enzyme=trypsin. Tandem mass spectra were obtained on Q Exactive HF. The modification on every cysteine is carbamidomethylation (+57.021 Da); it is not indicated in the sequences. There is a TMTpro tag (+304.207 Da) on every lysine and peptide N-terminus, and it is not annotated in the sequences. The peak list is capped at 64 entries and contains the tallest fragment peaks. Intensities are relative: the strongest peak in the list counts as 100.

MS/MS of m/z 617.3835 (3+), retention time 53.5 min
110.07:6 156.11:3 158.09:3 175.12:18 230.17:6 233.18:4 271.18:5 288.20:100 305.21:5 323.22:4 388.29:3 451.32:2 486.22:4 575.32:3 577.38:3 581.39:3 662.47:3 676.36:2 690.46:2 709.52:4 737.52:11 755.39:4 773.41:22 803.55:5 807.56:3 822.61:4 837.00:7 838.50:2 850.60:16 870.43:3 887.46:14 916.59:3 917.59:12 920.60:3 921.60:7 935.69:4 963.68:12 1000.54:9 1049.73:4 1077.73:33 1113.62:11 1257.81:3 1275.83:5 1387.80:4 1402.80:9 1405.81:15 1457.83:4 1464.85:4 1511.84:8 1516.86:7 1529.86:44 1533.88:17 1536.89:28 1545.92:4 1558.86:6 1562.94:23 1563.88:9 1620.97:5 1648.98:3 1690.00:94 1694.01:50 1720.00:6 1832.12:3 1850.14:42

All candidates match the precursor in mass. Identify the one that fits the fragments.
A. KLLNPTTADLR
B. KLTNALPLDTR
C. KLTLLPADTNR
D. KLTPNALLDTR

KLLNPTTADLR, listed as A. Totals of matched b and y ions: 14 for A, 5 for B, 5 for C and 5 for D.

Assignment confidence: 99%
Matched peaks: [(158.09, "y1-NH3"), (175.12, "y1"), (271.18, "y2-NH3"), (288.20, "y2"), (305.21, "cleaved tag"), (486.22, "internal PTTAD"), (575.32, "y5"), (676.36, "y6"), (709.52, "a1"), (737.52, "b1"), (773.41, "y7"), (822.61, "a2"), (850.60, "b2"), (870.43, "y8-NH3"), (887.46, "y8"), (935.69, "a3"), (963.68, "b3"), (1000.54, "y9"), (1049.73, "a4"), (1077.73, "b4"), (1113.62, "y10"), (1257.81, "b6-H2O"), (1275.83, "b6"), (1545.92, "b9-NH3"), (1562.94, "b9"), (1850.14, "prec")]